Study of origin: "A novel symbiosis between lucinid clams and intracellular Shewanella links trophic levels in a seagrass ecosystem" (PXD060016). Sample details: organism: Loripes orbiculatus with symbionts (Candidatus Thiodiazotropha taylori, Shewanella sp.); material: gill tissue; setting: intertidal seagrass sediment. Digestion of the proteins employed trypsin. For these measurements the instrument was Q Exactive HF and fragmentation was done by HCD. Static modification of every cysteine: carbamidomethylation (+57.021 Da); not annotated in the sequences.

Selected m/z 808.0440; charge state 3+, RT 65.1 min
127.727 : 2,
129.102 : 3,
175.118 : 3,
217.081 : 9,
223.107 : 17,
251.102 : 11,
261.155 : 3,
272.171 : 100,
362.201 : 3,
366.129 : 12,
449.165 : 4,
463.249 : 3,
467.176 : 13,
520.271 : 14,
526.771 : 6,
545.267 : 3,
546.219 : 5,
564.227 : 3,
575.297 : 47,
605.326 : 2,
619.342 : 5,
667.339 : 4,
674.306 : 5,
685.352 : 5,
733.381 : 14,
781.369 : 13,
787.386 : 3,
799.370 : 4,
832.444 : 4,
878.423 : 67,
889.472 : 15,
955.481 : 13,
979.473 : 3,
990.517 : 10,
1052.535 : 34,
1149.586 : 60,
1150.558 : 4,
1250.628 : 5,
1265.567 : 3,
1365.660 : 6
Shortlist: {"ATVGENIASGAADDCTGVNVGTTNK": 0.99}
Modifications: only the fixed ones
Error: +1.0 ppm
Intensity explained: 17%
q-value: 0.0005
Order taken from the database: A1-I7, A8-D13, N24-K25
Matched peaks: y1-H2O (129.102); y2 (261.155); y3 (362.201); y4 (463.249); y5 (520.271); y6 (619.342); b7-H2O (667.339); b7 (685.352); y7 (733.381); y8 (832.444); y9 (889.472); y10 (990.517); y11 (1150.558); y12 (1265.567)